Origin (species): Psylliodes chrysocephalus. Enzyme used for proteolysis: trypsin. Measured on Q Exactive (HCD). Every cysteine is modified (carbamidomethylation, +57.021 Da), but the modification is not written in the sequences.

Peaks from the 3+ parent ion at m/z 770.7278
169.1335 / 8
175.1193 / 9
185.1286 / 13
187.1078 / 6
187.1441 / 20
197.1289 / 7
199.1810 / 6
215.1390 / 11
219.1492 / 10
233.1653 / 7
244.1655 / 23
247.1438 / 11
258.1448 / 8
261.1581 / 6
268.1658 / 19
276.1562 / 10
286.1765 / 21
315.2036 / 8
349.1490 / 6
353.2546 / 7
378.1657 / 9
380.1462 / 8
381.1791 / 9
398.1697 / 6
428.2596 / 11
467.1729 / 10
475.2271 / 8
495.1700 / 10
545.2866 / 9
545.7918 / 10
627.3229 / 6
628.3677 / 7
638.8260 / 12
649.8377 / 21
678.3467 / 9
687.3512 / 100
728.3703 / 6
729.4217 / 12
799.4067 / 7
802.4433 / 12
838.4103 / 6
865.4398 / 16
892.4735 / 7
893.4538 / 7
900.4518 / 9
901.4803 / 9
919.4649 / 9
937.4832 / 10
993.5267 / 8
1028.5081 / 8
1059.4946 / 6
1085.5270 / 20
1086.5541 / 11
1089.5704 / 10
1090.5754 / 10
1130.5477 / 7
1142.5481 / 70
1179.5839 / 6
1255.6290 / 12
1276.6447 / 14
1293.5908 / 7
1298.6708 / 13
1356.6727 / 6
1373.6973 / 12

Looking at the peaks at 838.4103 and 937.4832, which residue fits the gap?
With a residue mass of 99.0684, valine (V) matches the gap of 99.0729.

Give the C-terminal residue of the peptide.
That is lysine (K).

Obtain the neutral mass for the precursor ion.
Computed: 2309.162 Da. Method: (m/z − 1.00728) × 3.

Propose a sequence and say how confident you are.
LFTQGYQVPPGETYTAIEAPK
How sure: confident, 99%

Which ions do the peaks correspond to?
233.1653	a2
244.1655	y2
261.1581	b2
315.2036	y3
349.1490	internal QGY
381.1791	internal PPGE
628.3677	y6
638.8260	y12²⁺
678.3467	y13-H2O²⁺
687.3512	y13²⁺
728.3703	y14-NH3²⁺
729.4217	y7
838.4103	b7
892.4735	y8
919.4649	b8-H2O
937.4832	b8
993.5267	y9
1179.5839	y11
1276.6447	y12
1356.6727	y13-NH3
1373.6973	y13
Probably co-isolated: LATIGGYSDEFIVR/2 at m/z 770.90, with y1 175.1193, b2 185.1286, b3 286.1765, y7 865.4398, y8 1028.5081, y9 1085.5270, y10 1142.5481, y11 1255.6290